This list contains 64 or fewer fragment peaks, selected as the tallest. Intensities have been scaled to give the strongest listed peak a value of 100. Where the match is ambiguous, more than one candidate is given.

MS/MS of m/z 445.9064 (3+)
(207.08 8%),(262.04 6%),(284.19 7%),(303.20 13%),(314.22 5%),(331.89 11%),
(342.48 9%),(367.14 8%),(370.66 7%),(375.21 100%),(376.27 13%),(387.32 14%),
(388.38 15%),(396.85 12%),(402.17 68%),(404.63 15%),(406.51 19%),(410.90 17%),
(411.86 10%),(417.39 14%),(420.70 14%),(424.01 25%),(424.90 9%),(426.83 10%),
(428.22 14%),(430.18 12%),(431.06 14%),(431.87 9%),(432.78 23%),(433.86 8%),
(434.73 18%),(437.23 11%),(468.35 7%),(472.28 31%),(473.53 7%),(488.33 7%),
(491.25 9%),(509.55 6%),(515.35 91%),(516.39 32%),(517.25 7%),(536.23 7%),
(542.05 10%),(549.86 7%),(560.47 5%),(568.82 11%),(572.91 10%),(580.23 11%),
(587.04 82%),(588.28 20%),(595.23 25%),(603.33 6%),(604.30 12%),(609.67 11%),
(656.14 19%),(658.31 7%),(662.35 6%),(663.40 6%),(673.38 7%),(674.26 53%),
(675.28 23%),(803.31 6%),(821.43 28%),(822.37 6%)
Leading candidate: READDSFLVRK - high, 99%
Modifications: none; Monoisotopic mass: 1334.6943 Da; Matched intensity: 46%; Bond coverage: 7 of 10; Protein match: CD82 antigen (CD82, A0A8C0PDY6); Observed mass: 1334.697 Da
Matched peaks: 303.20 (y2+ +RK), 402.17 (y3+ +V), 515.35 (y4+ +L), 662.35 (y5+ +F), 331.89 (y5++), 375.21 (y6++ +S), 432.78 (y7++ +D), 472.28 (b4+), 674.26 (b6+ +DS), 821.43 (b7+ +F), 595.23 (b10++ +LVR), 803.31 (b7-H2O+), 516.39 (y4+ iso1), 675.28 (b6+ iso1), 822.37 (b7+ iso1)

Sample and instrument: Source organism: Canis lupus familiaris. Sample conditions: strain: MDCK; material: extracellular vesicles from conditioned medium; medium: MEM with 5% exosome-depleted FBS; extract: ultracentrifugation pellet, tryptic digest. Digested with trypsin. The data come from LTQ Orbitrap Elite. Fragment tolerance: 0.5 m/z.